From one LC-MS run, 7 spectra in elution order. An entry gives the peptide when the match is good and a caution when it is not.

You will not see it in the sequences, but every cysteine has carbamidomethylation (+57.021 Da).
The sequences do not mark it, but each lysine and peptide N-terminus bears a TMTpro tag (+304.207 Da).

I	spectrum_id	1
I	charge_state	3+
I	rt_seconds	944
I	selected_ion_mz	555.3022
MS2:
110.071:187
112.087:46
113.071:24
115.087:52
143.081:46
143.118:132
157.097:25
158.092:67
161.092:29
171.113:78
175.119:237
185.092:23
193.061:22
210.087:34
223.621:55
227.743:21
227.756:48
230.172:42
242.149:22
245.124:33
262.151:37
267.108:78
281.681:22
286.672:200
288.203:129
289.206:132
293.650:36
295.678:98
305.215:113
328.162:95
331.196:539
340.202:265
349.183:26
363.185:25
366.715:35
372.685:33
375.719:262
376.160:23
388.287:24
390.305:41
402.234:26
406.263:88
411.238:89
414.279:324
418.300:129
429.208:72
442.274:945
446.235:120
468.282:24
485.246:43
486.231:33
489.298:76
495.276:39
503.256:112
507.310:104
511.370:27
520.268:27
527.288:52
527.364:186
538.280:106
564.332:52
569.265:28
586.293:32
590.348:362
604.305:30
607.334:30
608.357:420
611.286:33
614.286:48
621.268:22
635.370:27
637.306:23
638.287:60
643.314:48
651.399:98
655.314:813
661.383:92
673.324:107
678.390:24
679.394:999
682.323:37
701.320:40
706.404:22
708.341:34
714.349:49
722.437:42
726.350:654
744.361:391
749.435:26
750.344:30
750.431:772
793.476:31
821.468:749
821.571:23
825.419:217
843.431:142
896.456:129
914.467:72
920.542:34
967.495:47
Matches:
* TTTAAAVAST[-18.0106]GPSSR | toss-up
* TTTAAAVAS[-18.0106]TGPSSR | long shot
These differ only in where the modification sits.
Ions assigned (first sequence):
  112.087 immonium R-NH3
  115.087 internal AA-CO
  143.081 internal AA
  143.118 internal AV-CO
  157.097 internal PS-CO
  158.092 y1-NH3
  171.113 internal AV
  175.119 y1
  185.092 internal PS
  223.621 y4++
  242.149 internal AAV
  245.124 y2-NH3
  262.151 y2
  293.650 y6++
  305.215 whole tag
  328.162 y7-H2O++
  349.183 y3
  372.685 y8++
  406.263 b1
  429.208 y4-NH3
  446.235 y4
  485.246 y5-H2O
  486.231 y5-NH3
  489.298 b2-H2O
  503.256 y5
  507.310 b2
  569.265 y6-NH3
  586.293 y6
  590.348 b3-H2O
  608.357 b3
  651.399 a4
  655.314 y7-H2O
  661.383 b4-H2O
  673.324 y7
  679.394 b4
  722.437 a5
  726.350 y8-H2O
  744.361 y8
  750.431 b5
  793.476 a6
  821.468 b6
  825.419 y9-H2O
  843.431 y9
  896.456 y10-H2O
  914.467 y10
  920.542 b7
  967.495 y11-H2O

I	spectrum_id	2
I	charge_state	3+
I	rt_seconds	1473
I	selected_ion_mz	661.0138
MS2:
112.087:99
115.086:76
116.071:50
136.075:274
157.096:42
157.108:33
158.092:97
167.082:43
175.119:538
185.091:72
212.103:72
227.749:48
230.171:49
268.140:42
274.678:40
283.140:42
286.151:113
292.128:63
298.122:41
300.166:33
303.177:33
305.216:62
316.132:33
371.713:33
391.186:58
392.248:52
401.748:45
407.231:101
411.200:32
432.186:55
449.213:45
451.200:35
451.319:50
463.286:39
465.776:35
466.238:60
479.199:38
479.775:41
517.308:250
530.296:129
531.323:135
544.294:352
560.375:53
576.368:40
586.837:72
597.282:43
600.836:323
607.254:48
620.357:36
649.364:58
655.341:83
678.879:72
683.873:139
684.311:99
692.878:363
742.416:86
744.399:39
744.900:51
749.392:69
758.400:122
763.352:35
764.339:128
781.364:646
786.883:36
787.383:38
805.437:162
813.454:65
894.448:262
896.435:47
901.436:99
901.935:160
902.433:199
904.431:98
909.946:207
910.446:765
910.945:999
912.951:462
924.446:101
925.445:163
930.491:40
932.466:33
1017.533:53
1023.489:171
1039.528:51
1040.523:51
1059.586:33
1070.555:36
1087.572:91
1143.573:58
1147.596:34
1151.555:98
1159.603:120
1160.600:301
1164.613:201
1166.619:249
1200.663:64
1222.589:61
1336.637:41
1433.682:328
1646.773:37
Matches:
* SRPNAQELPSMYQR | near certain
Ions assigned:
  112.087 immonium R-NH3
  136.075 immonium Y
  157.096 internal PS-CO
  157.108 y1-H2O
  158.092 y1-NH3
  167.082 internal PS-H2O
  175.119 y1
  185.091 internal PS
  212.103 internal PN
  274.678 b2++
  283.140 internal PNA
  286.151 y2-NH3
  292.128 internal YQ
  298.122 internal PSM-H2O
  303.177 y2
  305.216 whole tag
  316.132 internal PSM
  371.713 b4-NH3++
  391.186 y6++
  392.248 b1
  407.231 b5-NH3++
  411.200 internal PNAQ
  449.213 y3-NH3
  466.238 y3
  479.199 internal PSMY
  479.775 b6++
  531.323 b2-NH3
  544.294 b7++
  597.282 y4
  600.836 b8++
  607.254 internal PSMYQ
  649.364 b9++
  655.341 precursor-NH3+++
  683.873 b10-H2O++
  684.311 y5
  692.878 b10++
  742.416 b4-NH3
  749.392 b11-H2O++
  758.400 b11++
  763.352 y6-H2O
  764.339 y6-NH3
  781.364 y6
  786.883 y13-NH3++
  787.383 y13-NH3++ M+1
  813.454 b5-NH3
  894.448 y7
  1023.489 y8
  1059.586 a7
  1070.555 b7-NH3
  1087.572 b7
  1151.555 y9
  1200.663 b8
  1222.589 y10
  1336.637 y11
  1433.682 y12

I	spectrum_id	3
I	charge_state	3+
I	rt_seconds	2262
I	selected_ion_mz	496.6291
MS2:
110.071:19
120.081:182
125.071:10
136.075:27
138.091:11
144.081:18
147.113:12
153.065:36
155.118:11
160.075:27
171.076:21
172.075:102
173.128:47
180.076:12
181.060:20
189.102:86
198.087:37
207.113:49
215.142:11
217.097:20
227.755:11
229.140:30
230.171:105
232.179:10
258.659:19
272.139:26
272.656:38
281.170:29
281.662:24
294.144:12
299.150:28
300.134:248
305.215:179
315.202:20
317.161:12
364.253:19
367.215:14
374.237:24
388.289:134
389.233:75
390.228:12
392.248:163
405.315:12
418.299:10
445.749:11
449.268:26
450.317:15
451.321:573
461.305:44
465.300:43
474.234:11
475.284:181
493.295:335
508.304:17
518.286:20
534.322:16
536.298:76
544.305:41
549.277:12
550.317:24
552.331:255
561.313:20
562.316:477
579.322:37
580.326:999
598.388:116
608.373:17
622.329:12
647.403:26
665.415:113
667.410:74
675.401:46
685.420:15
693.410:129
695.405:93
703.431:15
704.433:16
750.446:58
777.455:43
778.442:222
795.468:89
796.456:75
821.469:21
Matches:
* STSIQS[-18.0106]FK | very likely
Ions assigned:
  120.081 immonium F
  180.076 internal QS[-18.0106]-H2O
  189.102 internal S[-18.0106]F-CO
  198.087 internal QS[-18.0106]
  217.097 internal S[-18.0106]F
  305.215 whole tag
  364.253 a1
  389.233 y4-H2O++
  392.248 b1
  451.321 y1
  465.300 a2
  475.284 b2-H2O
  493.295 b2
  552.331 a3
  562.316 b3-H2O
  580.326 b3
  598.388 y2
  665.415 a4
  667.410 y3
  675.401 b4-H2O
  693.410 b4
  777.455 y4-H2O
  778.442 y4-NH3
  795.468 y4
  821.469 b5

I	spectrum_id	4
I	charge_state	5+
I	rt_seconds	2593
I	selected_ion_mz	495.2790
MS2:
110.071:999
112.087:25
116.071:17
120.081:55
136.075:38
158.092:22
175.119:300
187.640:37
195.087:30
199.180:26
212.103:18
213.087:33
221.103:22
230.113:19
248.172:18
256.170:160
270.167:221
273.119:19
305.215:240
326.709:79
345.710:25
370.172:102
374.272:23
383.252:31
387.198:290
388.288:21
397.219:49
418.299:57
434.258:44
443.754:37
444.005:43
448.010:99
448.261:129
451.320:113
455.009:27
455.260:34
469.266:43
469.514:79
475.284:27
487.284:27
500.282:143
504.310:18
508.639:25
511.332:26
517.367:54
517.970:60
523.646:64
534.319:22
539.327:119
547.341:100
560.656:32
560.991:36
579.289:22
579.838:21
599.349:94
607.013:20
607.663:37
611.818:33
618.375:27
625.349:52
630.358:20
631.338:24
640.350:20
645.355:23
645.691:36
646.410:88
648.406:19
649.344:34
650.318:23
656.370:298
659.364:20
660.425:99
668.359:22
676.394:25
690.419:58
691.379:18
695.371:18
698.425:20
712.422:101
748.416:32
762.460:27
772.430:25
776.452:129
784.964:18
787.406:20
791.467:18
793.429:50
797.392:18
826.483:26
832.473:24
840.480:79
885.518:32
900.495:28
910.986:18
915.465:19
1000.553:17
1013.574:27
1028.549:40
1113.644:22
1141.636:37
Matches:
* PHLLYRPLEQQHGVIPDR | very likely
Ions assigned:
  110.071 immonium H
  112.087 immonium R-NH3
  136.075 immonium Y
  158.092 y1-NH3
  175.119 y1
  195.087 internal HG
  213.087 internal PD
  270.167 b2++
  273.119 y2-NH3
  305.215 whole tag
  326.709 b3++
  370.172 y3-NH3
  374.272 a1
  383.252 b4++
  387.198 y3
  397.219 y7++
  475.284 b9+++
  500.282 y4
  511.332 a2
  517.970 b10+++
  534.319 b6-NH3++
  539.327 b2
  560.656 b11+++
  560.991 b11+++ M+1
  599.349 y5
  607.663 y15+++
  625.349 b13+++
  645.355 y16+++
  645.691 y16+++ M+1
  656.370 y6
  712.422 b9++
  776.452 b10++
  793.429 y7
  840.480 b11++
  900.495 b12-NH3++
  910.986 y15++

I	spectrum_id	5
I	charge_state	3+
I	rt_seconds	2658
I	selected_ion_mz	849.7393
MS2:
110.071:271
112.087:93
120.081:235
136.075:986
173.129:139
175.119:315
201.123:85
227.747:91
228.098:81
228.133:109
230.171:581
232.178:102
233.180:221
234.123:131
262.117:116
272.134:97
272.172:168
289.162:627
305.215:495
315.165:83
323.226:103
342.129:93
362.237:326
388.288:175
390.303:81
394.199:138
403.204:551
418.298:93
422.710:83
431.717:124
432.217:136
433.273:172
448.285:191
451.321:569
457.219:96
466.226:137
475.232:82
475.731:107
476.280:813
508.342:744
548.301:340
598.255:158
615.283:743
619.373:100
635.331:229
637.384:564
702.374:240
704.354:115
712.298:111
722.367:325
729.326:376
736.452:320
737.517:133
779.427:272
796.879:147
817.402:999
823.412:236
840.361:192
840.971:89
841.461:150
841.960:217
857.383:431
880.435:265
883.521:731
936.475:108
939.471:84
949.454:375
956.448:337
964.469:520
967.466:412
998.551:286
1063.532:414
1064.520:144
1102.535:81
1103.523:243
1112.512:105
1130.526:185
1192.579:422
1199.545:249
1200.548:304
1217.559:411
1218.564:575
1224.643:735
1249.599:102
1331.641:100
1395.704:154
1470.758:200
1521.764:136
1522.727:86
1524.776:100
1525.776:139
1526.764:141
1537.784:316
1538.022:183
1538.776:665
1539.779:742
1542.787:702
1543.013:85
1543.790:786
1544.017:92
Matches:
* QDSSTGSYSINFVQNPN[+0.9840]NNR | very likely
* QDSSTGSYSINFVQNPNN[+0.9840]NR | long shot
These differ only in where the modification sits.
Ions assigned (first sequence):
  112.087 immonium R-NH3
  120.081 immonium F
  136.075 immonium Y
  175.119 y1
  272.134 y2-NH3
  289.162 y2
  305.215 whole tag
  315.165 internal SIN
  403.204 y3
  433.273 b1
  548.301 b2
  598.255 y5-NH3
  615.283 y5
  635.331 b3
  704.354 b4-H2O
  712.298 y6-NH3
  722.367 b4
  729.326 y6
  823.412 b5
  840.361 y7-NH3
  857.383 y7
  880.435 b6
  939.471 a7
  949.454 b7-H2O
  956.448 y8
  967.466 b7
  1102.535 a8
  1103.523 y9
  1112.512 b8-H2O
  1130.526 b8
  1199.545 b9-H2O
  1200.548 b9-H2O M+1
  1217.559 b9
  1218.564 b9 M+1

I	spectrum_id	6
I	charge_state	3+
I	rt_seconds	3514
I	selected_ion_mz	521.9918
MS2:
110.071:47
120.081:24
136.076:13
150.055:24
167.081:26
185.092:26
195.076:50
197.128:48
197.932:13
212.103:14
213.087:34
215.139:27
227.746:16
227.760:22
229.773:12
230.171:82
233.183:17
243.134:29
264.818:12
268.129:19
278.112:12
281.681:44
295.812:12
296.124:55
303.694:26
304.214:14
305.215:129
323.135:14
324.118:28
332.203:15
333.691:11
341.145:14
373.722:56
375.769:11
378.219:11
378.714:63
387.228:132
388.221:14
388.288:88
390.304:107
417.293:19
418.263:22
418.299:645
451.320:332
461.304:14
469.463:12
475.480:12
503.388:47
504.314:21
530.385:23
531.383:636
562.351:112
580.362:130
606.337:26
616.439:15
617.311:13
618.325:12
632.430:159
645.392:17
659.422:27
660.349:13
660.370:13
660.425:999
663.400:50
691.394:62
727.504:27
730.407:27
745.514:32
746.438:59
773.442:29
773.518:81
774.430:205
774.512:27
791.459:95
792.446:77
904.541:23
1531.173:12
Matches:
* LLEIQT[-18.0106]EK | very likely
Ions assigned:
  185.092 internal T[-18.0106]E-CO
  195.076 internal T[-18.0106]E-H2O
  212.103 internal QT[-18.0106]
  213.087 internal T[-18.0106]E
  215.139 internal LE-CO
  243.134 internal LE
  281.681 y2-H2O++
  305.215 whole tag
  323.135 internal QT[-18.0106]E-H2O
  332.203 y3++
  341.145 internal QT[-18.0106]E
  387.228 y4-H2O++
  390.304 a1
  418.299 b1
  451.320 y1
  503.388 a2
  531.383 b2
  562.351 y2-H2O
  580.362 y2
  632.430 a3
  645.392 y3-H2O
  660.425 b3
  663.400 y3
  773.442 y4-H2O
  774.430 y4-NH3
  791.459 y4
  904.541 y5

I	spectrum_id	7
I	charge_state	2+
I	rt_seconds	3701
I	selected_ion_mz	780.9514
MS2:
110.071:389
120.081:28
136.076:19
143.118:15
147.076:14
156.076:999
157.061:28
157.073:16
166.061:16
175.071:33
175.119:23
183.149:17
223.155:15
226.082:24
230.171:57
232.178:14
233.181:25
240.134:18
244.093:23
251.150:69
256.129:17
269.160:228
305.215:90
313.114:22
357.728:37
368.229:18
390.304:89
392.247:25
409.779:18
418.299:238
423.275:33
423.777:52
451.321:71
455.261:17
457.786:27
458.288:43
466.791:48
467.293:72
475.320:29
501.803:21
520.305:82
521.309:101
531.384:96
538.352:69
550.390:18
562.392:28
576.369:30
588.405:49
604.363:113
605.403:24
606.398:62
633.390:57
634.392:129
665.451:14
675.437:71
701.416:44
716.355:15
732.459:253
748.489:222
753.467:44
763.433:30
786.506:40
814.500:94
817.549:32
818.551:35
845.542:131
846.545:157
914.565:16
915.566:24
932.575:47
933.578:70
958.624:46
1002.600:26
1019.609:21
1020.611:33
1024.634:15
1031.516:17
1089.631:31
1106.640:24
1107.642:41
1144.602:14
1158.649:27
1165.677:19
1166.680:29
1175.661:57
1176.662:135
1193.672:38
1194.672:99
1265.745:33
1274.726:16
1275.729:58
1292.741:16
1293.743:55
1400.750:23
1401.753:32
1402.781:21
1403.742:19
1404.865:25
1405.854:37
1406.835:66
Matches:
* ILGSGISSSSVLH | near certain
Ions assigned:
  110.071 immonium H
  147.076 internal SS-CO
  156.076 y1
  157.061 internal SS-H2O
  175.071 internal SS
  251.150 y2-H2O
  269.160 y2
  305.215 whole tag
  368.229 y3
  390.304 a1
  418.299 b1
  455.261 y4
  531.384 b2
  588.405 b3
  675.437 b4
  716.355 y7
  732.459 b5
  817.549 a6
  845.542 b6
  914.565 b7-H2O
  932.575 b7
  1019.609 b8
  1106.640 b9
  1165.677 a10
  1175.661 b10-H2O
  1193.672 b10
  1274.726 b11-H2O
  1292.741 b11

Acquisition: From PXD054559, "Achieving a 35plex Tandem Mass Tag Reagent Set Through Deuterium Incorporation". Sample from Homo sapiens. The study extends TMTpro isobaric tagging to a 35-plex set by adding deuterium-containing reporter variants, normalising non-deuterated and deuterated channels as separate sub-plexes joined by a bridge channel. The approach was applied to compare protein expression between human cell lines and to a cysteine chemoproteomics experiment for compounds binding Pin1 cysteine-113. Sample details: material: cells. The protein sample was treated with trypsin for digestion. Fragmentation was carried out by HCD.